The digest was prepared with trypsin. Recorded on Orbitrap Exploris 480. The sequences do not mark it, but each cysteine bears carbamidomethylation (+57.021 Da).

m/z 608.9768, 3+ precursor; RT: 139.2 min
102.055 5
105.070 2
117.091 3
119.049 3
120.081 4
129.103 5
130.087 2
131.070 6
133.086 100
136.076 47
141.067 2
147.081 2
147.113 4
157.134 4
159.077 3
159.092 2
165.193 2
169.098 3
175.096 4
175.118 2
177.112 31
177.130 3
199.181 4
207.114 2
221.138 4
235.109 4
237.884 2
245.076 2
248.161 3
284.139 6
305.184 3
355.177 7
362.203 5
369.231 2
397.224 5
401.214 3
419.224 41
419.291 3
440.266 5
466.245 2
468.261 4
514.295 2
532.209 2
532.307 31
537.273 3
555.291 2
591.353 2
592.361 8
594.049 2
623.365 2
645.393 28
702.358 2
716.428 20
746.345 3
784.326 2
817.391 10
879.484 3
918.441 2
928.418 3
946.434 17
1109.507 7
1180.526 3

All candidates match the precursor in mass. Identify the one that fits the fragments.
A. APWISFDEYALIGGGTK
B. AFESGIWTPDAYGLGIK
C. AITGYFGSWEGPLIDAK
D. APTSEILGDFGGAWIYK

Option A: APWISFDEYALIGGGTK.

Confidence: 99%
Fragment ions:
imm E 102.055
imm F 120.081
y1-18 129.103
y1-17 130.087
imm Y 136.076
GT-18 internal 141.067
y1 147.113
GT internal 159.077
imm W 159.092
b2 169.098
SF-28 internal 207.114
SF internal 235.109
DE internal 245.076
y2 248.161
PW internal 284.139
y3 305.184
b3 355.177
y4 362.203
PWI internal 397.224
y5-18 401.214
y5 419.224
a4 440.266
b4 468.261
y6-18 514.295
y6 532.307
b5-18 537.273
b5 555.291
y7 645.393
b6 702.358
y8 716.428
b7 817.391
y9 879.484
a8 918.441
b8-18 928.418
b8 946.434
b9 1109.507
b10 1180.526